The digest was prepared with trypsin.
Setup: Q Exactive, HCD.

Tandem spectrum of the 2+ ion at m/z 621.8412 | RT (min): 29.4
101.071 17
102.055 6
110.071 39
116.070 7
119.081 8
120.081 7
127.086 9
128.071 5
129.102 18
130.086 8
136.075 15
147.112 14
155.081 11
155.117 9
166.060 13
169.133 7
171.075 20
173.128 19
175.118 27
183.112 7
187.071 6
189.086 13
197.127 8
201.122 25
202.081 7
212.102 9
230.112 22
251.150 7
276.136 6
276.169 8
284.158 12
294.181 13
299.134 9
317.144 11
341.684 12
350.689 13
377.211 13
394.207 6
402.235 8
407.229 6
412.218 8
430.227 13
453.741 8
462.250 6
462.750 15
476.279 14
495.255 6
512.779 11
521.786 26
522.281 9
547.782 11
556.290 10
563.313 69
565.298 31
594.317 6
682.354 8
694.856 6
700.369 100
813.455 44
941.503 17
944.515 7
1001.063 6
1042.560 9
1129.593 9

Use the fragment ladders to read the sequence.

Neutral mass 1241.668 Da (precursor m/z 621.8412, 2+).

y series, C-terminal end first, starting from the mass of water plus a proton (19.018):
y1 175.118: +156.100 = R
y2 276.169: +101.051 = T
y3 377.211: +101.042 = T
y4 476.279: +99.068 = V
y5 563.313: +87.034 = S
y6 700.369: +137.056 = H
y7 813.455: +113.086 = L/I
y8 941.503: +128.048 = Q
y9 1042.560: +101.057 = T
y10 1129.593: +87.033 = S
End of the y ladder to MH+: 113.08 = L/I

b series, N-terminal residue first, counted from a proton (1.007):
b2 201.122: +200.115 = a gap that may be L/I + S, or T + V (this step gives no order)
b4 430.227: +229.105 = a gap that may be Q + T (this step gives no order)

Spectrum assigned to ISTQLHSVTTR (calc. 1241.673 Da). Telling L from I takes more than these masses.

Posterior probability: 0.99
Peak assignments:
175.118  y1
276.169  y2
377.211  y3
476.279  y4
563.313  y5
700.369  y6
350.689  y6(2+)
813.455  y7
407.229  y7(2+)
941.503  y8
1042.560  y9
521.786  y9(2+)
1129.593  y10
565.298  y10(2+)
201.122  b2
430.227  b4
682.354  y6-H2O
341.684  y6-H2O(2+)
462.250  y8-H2O(2+)
462.750  y8-NH3(2+)
512.779  y9-H2O(2+)
556.290  y10-H2O(2+)
183.112  b2-H2O
284.158  b3-H2O
412.218  b4-H2O
173.128  a2
402.235  a4
171.075  int ST-H2O
189.086  int ST
212.102  int TQ-H2O
230.112  int TQ
251.150  int LH
299.134  int STQ-H2O
317.144  int STQ
101.071  imm. Q
110.071  imm. H